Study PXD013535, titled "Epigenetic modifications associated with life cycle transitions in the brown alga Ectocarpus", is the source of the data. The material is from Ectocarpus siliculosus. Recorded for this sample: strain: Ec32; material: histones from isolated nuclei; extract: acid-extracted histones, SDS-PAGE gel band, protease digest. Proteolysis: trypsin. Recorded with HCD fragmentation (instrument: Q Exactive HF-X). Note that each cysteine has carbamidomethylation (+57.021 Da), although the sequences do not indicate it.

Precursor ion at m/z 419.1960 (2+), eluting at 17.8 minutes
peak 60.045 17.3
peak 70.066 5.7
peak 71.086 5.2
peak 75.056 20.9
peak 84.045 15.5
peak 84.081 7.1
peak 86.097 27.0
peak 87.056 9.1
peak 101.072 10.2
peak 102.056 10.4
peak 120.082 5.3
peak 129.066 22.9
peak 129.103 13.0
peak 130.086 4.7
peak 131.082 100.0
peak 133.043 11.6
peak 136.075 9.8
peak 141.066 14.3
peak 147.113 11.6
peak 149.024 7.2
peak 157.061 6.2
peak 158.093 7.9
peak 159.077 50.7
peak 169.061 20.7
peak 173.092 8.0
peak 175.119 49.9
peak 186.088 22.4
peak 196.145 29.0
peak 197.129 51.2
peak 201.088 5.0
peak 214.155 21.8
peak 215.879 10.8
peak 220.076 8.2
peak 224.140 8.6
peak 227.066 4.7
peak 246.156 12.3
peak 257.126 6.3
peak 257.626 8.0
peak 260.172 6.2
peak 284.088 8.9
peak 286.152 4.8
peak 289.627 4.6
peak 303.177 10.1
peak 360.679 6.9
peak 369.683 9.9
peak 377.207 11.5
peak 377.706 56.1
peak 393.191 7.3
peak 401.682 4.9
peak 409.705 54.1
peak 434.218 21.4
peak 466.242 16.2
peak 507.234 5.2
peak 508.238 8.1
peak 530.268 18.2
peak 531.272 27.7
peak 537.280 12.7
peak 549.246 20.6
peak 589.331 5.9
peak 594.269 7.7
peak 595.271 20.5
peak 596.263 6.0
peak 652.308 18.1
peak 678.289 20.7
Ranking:
1. GQDAYQR, probability 85%
2. QGDFSQR, probability 15%
Different peptides fit this precursor.
Molecular formula: C34H52N12O13 | Matched intensity: 20% | Bonds covered: 5 of 6 | Source protein: Uncharacterized protein (Esi_0035_0114, D7FYW2) | Precursor neutral mass: 836.377 Da | Order not fixed by the main ion series: G1-Q2
Assignments (first sequence): 84.045 (immonium Q-NH3), 101.072 (immonium Q), 136.075 (immonium Y), 158.093 (a2), 169.061 (b2-NH3), 175.119 (y1), 186.088 (b2), 284.088 (b3-NH3), 286.152 (y2-NH3), 303.177 (y2), 466.242 (y3), 537.280 (y4), 652.308 (y5)